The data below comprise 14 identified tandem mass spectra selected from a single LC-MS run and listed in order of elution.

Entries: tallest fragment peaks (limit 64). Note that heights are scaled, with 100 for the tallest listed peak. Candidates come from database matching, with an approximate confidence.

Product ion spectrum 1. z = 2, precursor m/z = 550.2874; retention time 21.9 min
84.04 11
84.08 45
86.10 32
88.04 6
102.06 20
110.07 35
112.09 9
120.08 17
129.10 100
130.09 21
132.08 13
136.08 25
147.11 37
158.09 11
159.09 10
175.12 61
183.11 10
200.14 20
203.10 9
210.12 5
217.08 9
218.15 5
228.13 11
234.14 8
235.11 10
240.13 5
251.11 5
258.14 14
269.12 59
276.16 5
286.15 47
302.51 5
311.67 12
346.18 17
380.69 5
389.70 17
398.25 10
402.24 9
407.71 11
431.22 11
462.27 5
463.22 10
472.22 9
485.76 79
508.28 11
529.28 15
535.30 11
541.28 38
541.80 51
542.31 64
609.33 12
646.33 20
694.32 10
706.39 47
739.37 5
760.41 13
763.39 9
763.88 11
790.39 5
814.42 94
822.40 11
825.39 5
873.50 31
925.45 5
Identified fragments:
- 175.12: y1
- 646.33: y5
- 814.42: y7
- 407.71: y7^2+
- 485.76: y8^2+
- 286.15: b2
- 739.37: b7
- 925.45: b8
- 158.09: y1-NH3
- 269.12: b2-NH3
- 102.06: a1
- 541.28: p-H2O^2+
- 84.04: immonium E-H2O
- 112.09: immonium R-NH3
- 159.09: immonium W
Peptide candidates:
- ERPAPTSWR [99%]
PTMs: none; Matched intensity: 36%; Residues the ladder does not order: P3-A4, P5-S7

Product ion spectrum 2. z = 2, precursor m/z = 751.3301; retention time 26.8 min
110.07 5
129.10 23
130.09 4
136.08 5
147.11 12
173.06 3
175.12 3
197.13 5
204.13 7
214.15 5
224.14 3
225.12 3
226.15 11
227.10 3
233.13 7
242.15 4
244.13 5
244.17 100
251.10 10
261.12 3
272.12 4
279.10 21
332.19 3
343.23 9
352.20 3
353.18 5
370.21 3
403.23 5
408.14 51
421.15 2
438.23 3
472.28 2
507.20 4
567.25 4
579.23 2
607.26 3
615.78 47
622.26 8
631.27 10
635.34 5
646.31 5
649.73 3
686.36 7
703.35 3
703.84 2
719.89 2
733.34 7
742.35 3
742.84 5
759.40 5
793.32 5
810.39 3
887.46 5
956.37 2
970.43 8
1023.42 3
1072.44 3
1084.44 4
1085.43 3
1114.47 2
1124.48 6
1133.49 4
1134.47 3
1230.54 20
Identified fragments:
- 147.11: y1
- 438.23: y3
- 810.39: y6
- 970.43: y7
- 1133.49: y8
- 567.25: y8^2+
- 1230.54: y9
- 615.78: y9^2+
- 173.06: b2
- 272.12: b3
- 129.10: y1-H2O
- 130.09: y1-NH3
- 607.26: y9-NH3^2+
- 244.13: a3
- 421.15: int. PYC(cam)
- 793.32: int. PYC(cam)EKD
- 136.08: immonium Y
Peptide candidates:
- DGVPYC(cam)EKDYQK [90%]
PTMs: carbamidomethylation on C6; Matched intensity: 29%; Residues the ladder does not order: D1-G2, E7-D9, Y10-Q11

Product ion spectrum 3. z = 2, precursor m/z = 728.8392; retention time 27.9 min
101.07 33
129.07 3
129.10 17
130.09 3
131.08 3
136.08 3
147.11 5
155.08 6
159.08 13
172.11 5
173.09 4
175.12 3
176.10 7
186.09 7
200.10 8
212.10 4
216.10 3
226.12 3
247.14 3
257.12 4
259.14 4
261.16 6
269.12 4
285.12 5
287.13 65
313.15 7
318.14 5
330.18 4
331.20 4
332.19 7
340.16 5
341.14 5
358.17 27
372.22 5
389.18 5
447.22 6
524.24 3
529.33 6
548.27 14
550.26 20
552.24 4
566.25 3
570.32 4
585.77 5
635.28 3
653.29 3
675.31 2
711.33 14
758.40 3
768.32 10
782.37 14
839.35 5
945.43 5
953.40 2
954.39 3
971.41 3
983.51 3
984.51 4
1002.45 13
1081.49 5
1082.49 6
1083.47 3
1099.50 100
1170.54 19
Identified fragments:
- 147.11: y1
- 261.16: y2
- 332.19: y3
- 447.22: y4
- 548.27: y5
- 711.33: y6
- 782.37: y7
- 945.43: y8
- 1002.45: y9
- 1099.50: y10
- 550.26: y10^2+
- 1170.54: y11
- 585.77: y11^2+
- 159.08: b2
- 287.13: b3
- 358.17: b4
- 675.31: b7
- 129.10: y1-H2O
- 130.09: y1-NH3
- 1081.49: y10-H2O
- 1082.49: y10-NH3
- 269.12: b3-H2O
- 340.16: b4-H2O
- 341.14: b4-NH3
- 131.08: a2
- 259.14: a3
- 330.18: a4
- 155.08: int. PG
- 172.11: int. QA-CO
- 186.09: int. GQ
- 200.10: int. QA
- 226.12: int. APG
- 257.12: int. GQA
- 318.14: int. PGY
- 389.18: int. APGY
- 552.24: int. PGYAY
- 653.29: int. PGYAYT
- 101.07: immonium Q
- 136.08: immonium Y
Peptide candidates:
- TGQAPGYAYTDANK [99%]
PTMs: none; Matched intensity: 82%; Residues the ladder does not order: T1-G2

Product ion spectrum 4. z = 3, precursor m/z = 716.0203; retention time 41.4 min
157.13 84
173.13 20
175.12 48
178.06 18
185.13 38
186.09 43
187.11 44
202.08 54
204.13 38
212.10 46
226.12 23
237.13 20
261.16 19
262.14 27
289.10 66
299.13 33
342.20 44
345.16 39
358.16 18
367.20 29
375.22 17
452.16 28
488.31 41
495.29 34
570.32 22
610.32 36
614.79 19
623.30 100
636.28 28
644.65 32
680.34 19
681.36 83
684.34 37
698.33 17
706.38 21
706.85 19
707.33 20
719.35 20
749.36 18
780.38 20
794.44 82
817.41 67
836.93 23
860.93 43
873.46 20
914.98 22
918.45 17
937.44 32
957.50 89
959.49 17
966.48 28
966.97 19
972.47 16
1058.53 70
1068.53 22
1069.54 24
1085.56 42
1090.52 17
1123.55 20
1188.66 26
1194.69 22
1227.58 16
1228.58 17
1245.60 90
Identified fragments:
- 749.36: y7
- 937.44: y9
- 1123.55: y11
- 719.35: y14^2+
- 817.41: y16^2+
- 860.93: y17^2+
- 966.48: y19^2+
- 644.65: y19^3+
- 187.11: a2
Peptide candidates:
- DVPNSPVSVQSVSTGKADAC(cam)K [90%]
PTMs: carbamidomethylation on C20; Matched intensity: 14%; Residues the ladder does not order: D1-V2, P3-N4, P6-V7, S8-Q10, S11-V12, S13-T14, G15-K21
Probable co-eluting peptide: AIC(cam)QYLADKYGK (2+, m/z 715.36): b2 185.13, y2 204.13, b3 345.16, y3 367.20, y4 495.29, y5 610.32, b5 636.28, y6 681.36, y7 794.44, y8 957.50, y9 1085.56, y10 1245.60

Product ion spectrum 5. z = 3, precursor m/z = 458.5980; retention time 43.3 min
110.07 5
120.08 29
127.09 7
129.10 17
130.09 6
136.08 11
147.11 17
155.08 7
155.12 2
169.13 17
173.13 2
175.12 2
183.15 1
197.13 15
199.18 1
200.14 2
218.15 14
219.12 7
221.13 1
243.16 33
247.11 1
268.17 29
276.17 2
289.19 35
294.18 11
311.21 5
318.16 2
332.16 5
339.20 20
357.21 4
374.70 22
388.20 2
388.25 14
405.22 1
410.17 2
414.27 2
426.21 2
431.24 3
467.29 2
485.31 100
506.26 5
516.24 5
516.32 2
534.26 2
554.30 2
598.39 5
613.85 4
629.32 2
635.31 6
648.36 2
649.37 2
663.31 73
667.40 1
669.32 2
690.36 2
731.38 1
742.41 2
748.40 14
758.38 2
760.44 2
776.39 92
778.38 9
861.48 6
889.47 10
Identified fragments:
- 147.11: y1
- 218.15: y2
- 289.19: y3
- 388.25: y4
- 485.31: y5
- 243.16: y5^2+
- 598.39: y6
- 613.85: y11^2+
- 405.22: b3
- 534.26: b4
- 663.31: b5
- 332.16: b5^2+
- 776.39: b6
- 889.47: b7
- 129.10: y1-H2O
- 130.09: y1-NH3
- 200.14: y2-H2O
- 388.20: b3-NH3
- 758.38: b6-H2O
- 221.13: a2
- 635.31: a5
- 748.40: a6
- 861.48: a7
- 169.13: int. PV-CO
- 197.13: int. PV
- 268.17: int. PVA
- 339.20: int. PVAA
- 516.24: int. TREE
- 120.08: immonium F
Peptide candidates:
- FTREEIIPVAAK [99%]
PTMs: none; Matched intensity: 81%; Residues the ladder does not order: T2-R3

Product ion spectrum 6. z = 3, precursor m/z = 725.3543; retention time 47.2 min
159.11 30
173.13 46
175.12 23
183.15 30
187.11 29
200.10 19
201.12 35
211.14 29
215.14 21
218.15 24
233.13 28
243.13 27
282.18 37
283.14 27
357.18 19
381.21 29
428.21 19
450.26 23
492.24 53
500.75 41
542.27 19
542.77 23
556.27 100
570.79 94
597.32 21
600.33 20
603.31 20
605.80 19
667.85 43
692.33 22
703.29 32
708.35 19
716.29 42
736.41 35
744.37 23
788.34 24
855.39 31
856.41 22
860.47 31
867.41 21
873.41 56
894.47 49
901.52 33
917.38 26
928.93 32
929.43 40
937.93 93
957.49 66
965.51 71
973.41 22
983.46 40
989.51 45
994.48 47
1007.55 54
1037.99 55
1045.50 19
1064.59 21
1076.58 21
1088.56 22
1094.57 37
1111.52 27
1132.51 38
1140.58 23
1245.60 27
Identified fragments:
- 218.15: y2
- 381.21: y3
- 788.34: y6
- 917.38: y7
- 1132.51: y9
- 1245.60: y10
- 744.37: y12^2+
- 873.41: y14^2+
- 937.93: y15^2+
- 994.48: y16^2+
- 1037.99: y17^2+
- 692.33: y17^3+
- 187.11: b2
- 201.12: y2-NH3
- 928.93: y15-H2O^2+
- 929.43: y15-NH3^2+
- 282.18: b3-H2O
- 159.11: a2
Peptide candidates:
- VSIEEENKLSKEYEDYAK [99%]
PTMs: none; Matched intensity: 30%; Residues the ladder does not order: N7-K8, S10-K11, Y13-D15, A17-K18
Probable co-eluting peptide: RGHVFEEQQVAGTPM(ox)FVVK (3+, m/z 725.70): b4 450.26, b5 597.32, y6 736.41, y8 894.47, y9 965.51, b8 983.46, y10 1064.59, b9 1111.52

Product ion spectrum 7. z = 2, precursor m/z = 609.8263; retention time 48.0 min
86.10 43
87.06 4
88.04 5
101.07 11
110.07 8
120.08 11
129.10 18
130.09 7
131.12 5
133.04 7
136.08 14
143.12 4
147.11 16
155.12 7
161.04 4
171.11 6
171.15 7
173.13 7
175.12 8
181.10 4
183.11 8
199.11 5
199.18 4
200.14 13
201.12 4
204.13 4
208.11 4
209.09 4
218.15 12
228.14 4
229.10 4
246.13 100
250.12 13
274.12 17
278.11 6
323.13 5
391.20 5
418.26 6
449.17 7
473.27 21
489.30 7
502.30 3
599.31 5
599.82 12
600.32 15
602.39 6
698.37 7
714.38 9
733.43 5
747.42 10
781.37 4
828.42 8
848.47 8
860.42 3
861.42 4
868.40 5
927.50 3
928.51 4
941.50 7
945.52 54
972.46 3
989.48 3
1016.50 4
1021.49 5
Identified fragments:
- 147.11: y1
- 747.42: y7
- 848.47: y8
- 945.52: y9
- 473.27: y9^2+
- 274.12: b2
- 129.10: y1-H2O
- 130.09: y1-NH3
- 927.50: y9-H2O
- 133.04: a1
- 246.13: a2
- 143.12: int. GL-CO
- 171.11: int. GL
- 173.13: int. VT-CO
- 181.10: int. PT-H2O
- 183.11: int. VT-H2O
- 199.11: int. PT
- 201.12: int. VT
- 86.10: immonium L/I
Peptide candidates:
- C(cam)IPTGLTEVTK [90%]
PTMs: carbamidomethylation on C1; Matched intensity: 54%; Residues the ladder does not order: C1-I2, G5-T10
Probable co-eluting peptide: NYLNPDVEVR (2+, m/z 609.81): y1 175.12, b2 278.11, b3 391.20, y4 502.30, y6 714.38, y7 828.42, y8 941.50

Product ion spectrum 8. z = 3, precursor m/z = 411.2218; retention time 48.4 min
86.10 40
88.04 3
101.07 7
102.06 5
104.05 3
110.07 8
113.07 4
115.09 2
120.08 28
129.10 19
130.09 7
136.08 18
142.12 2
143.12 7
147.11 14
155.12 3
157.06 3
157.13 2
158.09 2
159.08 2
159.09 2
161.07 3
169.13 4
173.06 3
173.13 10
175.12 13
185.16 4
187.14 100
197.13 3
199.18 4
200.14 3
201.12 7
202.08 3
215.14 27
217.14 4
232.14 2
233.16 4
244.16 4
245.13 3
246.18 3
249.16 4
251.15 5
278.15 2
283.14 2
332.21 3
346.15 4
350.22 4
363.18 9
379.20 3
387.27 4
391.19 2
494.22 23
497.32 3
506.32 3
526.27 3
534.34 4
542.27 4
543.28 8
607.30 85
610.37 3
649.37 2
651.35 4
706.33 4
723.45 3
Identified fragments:
- 147.11: y1
- 278.15: y2
- 379.20: y3
- 526.27: y4
- 251.15: b2
- 350.22: b3
- 543.28: b10^2+
- 129.10: y1-H2O
- 130.09: y1-NH3
- 332.21: b3-H2O
- 86.10: immonium L/I
- 102.06: immonium E
- 104.05: immonium M
- 110.07: immonium H
- 120.08: immonium F
Peptide candidates:
- HLVVGEAFTMK [99%]
PTMs: none; Matched intensity: 26%; Residues the ladder does not order: H1-L2, V4-A7

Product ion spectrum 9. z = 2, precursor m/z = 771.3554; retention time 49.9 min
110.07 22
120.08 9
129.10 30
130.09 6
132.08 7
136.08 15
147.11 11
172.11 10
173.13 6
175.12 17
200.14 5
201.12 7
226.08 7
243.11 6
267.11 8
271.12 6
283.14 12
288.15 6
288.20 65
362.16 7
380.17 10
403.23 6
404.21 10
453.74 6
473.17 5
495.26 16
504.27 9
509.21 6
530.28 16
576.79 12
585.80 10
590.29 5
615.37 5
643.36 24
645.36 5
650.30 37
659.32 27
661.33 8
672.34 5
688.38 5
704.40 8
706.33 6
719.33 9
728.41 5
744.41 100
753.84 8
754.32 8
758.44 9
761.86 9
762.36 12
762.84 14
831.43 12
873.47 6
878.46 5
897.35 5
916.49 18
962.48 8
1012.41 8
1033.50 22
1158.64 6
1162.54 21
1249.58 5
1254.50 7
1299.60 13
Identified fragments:
- 175.12: y1
- 288.20: y2
- 403.23: y3
- 645.36: y5
- 758.44: y6
- 873.47: y7
- 1033.50: y8
- 1162.54: y9
- 1299.60: y10
- 650.30: y10^2+
- 243.11: b2
- 380.17: b3
- 509.21: b4
- 897.35: b7
- 1254.50: b10
- 226.08: b2-NH3
- 362.16: b3-H2O
- 762.36: p-H2O^2+
- 762.84: p-NH3^2+
- 110.07: immonium H
Peptide candidates:
- NQHEC(cam)DLLEDIR [99%]
PTMs: carbamidomethylation on C5; Matched intensity: 37%; Residues the ladder does not order: N1-Q2, L8-E9

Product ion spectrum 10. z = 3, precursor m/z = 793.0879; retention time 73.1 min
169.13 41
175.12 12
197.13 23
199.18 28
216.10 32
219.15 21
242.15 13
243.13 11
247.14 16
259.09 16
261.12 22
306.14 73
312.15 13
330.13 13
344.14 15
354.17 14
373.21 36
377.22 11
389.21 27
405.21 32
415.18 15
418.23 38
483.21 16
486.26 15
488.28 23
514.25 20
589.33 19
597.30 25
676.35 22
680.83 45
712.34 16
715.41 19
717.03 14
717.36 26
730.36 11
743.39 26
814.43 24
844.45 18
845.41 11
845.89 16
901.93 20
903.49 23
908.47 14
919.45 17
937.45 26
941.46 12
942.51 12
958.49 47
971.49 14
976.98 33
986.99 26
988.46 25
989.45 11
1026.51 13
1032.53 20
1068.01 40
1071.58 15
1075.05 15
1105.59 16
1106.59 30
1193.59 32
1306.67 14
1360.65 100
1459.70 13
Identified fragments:
- 389.21: y3
- 488.28: y4
- 715.41: y6
- 844.45: y7
- 958.49: y8
- 1071.58: y9
- 216.10: b2
- 1193.59: b11
- 597.30: b11^2+
- 1306.67: b12
- 941.46: y8-NH3
- 312.15: b3-NH3
Peptide candidates:
- TNIQNLHSAVDLLNENIVNQK [90%]
PTMs: none; Matched intensity: 19%; Residues the ladder does not order: T1-N2, I3-D11, N16-I17, N19-K21
Probable co-eluting peptide: SAFVVALDDVPYEFDKAHPEK (3+, m/z 793.06): b3 306.14, y3 373.21, b4 405.21, y8 971.49, y11 1360.65

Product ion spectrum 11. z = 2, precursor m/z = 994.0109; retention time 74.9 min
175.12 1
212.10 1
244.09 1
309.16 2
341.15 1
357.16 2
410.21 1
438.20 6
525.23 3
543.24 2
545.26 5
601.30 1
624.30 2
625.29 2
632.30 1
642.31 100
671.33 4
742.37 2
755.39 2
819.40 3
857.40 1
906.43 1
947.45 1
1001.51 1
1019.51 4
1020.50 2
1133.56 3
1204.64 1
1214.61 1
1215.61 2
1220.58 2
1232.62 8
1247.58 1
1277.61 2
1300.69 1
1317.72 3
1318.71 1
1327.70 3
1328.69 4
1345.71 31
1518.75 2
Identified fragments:
- 545.26: y5
- 642.31: y6
- 755.39: y7
- 819.40: b8
- 906.43: b9
- 1019.51: b10
- 1133.56: b11
- 1232.62: b12
- 1345.71: b13
- 624.30: y6-H2O
- 625.29: y6-NH3
- 1001.51: b10-H2O
- 1214.61: b12-H2O
- 1327.70: b13-H2O
- 1328.69: b13-NH3
- 1204.64: a12
- 212.10: int. PN
- 244.09: int. NE
- 309.16: int. PPN
- 341.15: int. PNE
- 438.20: int. PPNE
- 525.23: int. PPNES
- 1215.61: b12-H2O isotope
Peptide candidates:
- KGETNAAFSINVIPPNESV [90%]
PTMs: none; Matched intensity: 86%; Residues the ladder does not order: K1-F8, P15-V19
Probable co-eluting peptide: C(cam)PVIAAVGPVENLTDYNR (2+, m/z 994.50): y1 175.12, b3 357.16, y10 1220.58, y11 1277.61, y14 1518.75

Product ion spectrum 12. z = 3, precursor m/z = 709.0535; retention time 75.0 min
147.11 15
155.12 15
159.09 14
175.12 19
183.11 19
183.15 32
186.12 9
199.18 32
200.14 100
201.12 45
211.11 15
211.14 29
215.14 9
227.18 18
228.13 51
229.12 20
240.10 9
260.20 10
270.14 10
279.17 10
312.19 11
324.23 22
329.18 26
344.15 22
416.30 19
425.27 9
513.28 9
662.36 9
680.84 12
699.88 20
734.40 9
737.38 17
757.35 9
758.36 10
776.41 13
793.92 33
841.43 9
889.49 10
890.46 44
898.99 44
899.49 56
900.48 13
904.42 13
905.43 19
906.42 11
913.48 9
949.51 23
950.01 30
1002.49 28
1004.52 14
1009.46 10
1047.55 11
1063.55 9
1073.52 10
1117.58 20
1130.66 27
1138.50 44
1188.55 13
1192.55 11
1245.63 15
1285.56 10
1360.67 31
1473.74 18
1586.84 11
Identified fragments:
- 175.12: y1
- 416.30: y3
- 662.36: y5
- 776.41: y6
- 1117.58: y9
- 1245.63: y10
- 1360.67: y11
- 680.84: y11^2+
- 1473.74: y12
- 737.38: y12^2+
- 1586.84: y13
- 793.92: y13^2+
- 898.99: y15^2+
- 949.51: y16^2+
- 228.13: b2
- 329.18: b3
- 211.11: b2-NH3
- 200.14: a2
- 183.15: int. PI-CO
- 199.18: int. IL-CO
- 201.12: int. LD-CO
- 211.14: int. PI
- 215.14: int. IT
- 227.18: int. IL
- 229.12: int. LD
- 312.19: int. ITP
- 324.23: int. PIL
- 425.27: int. ITPI
- 899.49: y15^2+ isotope
- 950.01: y16^2+ isotope
Peptide candidates:
- NITPILLDQNINNMDKLR [99%]
PTMs: none; Matched intensity: 61%; Residues the ladder does not order: N1-I2, P4-I5, N10-N12, M14-D15, K16-L17

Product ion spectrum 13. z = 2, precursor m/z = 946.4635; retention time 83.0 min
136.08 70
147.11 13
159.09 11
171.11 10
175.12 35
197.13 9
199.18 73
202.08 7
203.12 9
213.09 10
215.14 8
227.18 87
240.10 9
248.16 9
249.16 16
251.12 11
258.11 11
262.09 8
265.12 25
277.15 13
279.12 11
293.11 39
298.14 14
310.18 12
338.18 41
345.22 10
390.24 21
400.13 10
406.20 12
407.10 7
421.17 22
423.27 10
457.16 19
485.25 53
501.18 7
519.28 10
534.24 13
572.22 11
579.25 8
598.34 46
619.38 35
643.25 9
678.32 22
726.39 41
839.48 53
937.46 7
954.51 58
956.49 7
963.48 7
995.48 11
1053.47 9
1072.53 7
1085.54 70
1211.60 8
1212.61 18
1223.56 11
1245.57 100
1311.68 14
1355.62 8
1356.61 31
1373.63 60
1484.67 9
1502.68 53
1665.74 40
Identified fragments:
- 175.12: y1
- 338.18: y2
- 485.25: y3
- 598.34: y4
- 726.39: y5
- 839.48: y6
- 954.51: y7
- 1085.54: y8
- 1245.57: y9
- 1373.63: y10
- 1502.68: y11
- 1665.74: y12
- 227.18: b2
- 390.24: b3
- 519.28: b4
- 1355.62: y10-H2O
- 1356.61: y10-NH3
- 678.32: y10-H2O^2+
- 1484.67: y11-H2O
- 199.18: a2
- 240.10: int. EQ-H2O
- 249.16: int. LY-CO
- 258.11: int. EQ
- 265.12: int. YE-CO
- 277.15: int. LY
- 293.11: int. YE
- 406.20: int. LYE
- 407.10: int. C(cam)MD
- 421.17: int. YEQ
- 136.08: immonium Y
Peptide candidates:
- ILYEQC(cam)MDLQLFYR [90%]
PTMs: carbamidomethylation on C6; Matched intensity: 75%; Residues the ladder does not order: none

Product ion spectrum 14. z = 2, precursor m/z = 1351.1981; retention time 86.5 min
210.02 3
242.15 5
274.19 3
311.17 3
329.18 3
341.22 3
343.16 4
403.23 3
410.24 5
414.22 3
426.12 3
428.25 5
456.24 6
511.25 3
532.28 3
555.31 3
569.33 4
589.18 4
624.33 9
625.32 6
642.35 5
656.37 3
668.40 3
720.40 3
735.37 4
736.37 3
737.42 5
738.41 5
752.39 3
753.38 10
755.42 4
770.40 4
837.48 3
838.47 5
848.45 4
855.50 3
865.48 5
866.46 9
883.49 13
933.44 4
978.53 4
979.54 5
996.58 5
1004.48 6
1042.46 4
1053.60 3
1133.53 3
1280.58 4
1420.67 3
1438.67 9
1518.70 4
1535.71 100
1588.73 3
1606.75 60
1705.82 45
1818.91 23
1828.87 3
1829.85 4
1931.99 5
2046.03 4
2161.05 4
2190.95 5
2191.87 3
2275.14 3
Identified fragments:
- 274.19: y2
- 403.23: y3
- 532.28: y4
- 933.44: y7
- 1004.48: y8
- 1133.53: y9
- 1280.58: y10
- 1438.67: y12
- 1535.71: y13
- 1606.75: y14
- 1705.82: y15
- 1818.91: y16
- 1931.99: y17
- 2046.03: y18
- 2161.05: y19
- 242.15: b2
- 329.18: b3
- 428.25: b4
- 656.37: b6
- 770.40: b7
- 883.49: b8
- 996.58: b9
- 1518.70: y13-NH3
- 1588.73: y14-H2O
- 311.17: b3-H2O
- 410.24: b4-H2O
- 752.39: b7-H2O
- 753.38: b7-NH3
- 865.48: b8-H2O
- 866.46: b8-NH3
- 979.54: b9-NH3
- 341.22: int. NLI
- 343.16: int. LDN
- 456.24: int. LDNL
Peptide candidates:
- LQSVLDNLIVAPGTFEAC(cam)QLEEVR [99%]
PTMs: carbamidomethylation on C18; Matched intensity: 76%; Residues the ladder does not order: L1-Q2, G13-T14, C18-L20, V23-R24

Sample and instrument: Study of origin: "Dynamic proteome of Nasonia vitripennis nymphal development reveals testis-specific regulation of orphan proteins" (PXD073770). Sample species: Nasonia vitripennis. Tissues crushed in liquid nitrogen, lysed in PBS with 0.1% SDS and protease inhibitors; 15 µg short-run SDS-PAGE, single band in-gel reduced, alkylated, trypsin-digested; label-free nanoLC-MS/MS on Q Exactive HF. The proteins underwent trypsin digestion. Acquired on Q Exactive HF.